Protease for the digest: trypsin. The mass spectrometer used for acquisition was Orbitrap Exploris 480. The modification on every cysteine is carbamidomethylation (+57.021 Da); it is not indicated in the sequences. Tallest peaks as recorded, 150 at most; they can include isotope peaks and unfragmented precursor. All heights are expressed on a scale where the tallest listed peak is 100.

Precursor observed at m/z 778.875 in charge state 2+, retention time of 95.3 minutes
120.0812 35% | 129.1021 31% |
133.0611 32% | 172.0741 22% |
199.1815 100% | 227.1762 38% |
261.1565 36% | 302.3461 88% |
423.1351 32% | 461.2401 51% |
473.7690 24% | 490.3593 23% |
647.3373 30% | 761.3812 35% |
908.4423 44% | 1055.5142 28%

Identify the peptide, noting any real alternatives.
ILDCFFNSVAENK 99%

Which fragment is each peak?
261.1565 (y2), 461.2401 (y4), 647.3373 (y6), 761.3812 (y7), 908.4423 (y8), 1055.5142 (y9), 227.1762 (b2), 129.1021 (y1-H2O), 199.1815 (a2), 423.1351 (int(DCF)), 120.0812 (imm(F))